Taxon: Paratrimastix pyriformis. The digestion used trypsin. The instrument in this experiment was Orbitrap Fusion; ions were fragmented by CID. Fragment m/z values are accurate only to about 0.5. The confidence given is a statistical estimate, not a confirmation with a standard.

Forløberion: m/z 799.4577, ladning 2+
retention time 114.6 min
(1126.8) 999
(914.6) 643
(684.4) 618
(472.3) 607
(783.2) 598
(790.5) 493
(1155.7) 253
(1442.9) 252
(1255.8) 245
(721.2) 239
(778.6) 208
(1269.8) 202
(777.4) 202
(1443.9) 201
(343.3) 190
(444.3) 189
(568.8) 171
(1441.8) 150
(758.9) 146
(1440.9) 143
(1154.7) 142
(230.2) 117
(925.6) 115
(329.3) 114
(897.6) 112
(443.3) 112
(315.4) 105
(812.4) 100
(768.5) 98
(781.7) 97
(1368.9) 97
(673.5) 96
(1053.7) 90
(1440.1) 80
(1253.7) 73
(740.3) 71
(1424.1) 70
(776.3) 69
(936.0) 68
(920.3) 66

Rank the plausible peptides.
[TMT6plex]-LEPDQIQTVLGR
Estimated probability: 0.99

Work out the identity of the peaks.
| m/z | ion |
|---|---|
| 673.5 | y6 |
| 914.6 | y8 |
| 1126.8 | y10 |
| 1255.8 | y11 |
| 343.3 | b1 |
| 472.3 | b2 |
| 684.4 | b4 |
| 812.4 | b5 |
| 925.6 | b6 |
| 1053.7 | b7 |
| 1154.7 | b8 |
| 1253.7 | b9 |
| 1424.1 | b11 |
| 768.5 | y7-H2O |
| 315.4 | a1 |
| 444.3 | y4 or a2 |
| 897.6 | y8-NH3 or a6 |
| 790.5 | precursor-H2O^2 |

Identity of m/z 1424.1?
The ion b11 gives the peak at m/z 1424.1; it corresponds to the first 11 residues (LEPDQIQTVLG), charge 1+.

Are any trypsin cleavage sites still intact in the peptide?
No site was missed.

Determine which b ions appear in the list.
b1, b2, b4, b5, b6, b7, b8, b9 and b11.

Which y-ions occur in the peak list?
y6, y8, y10 and y11.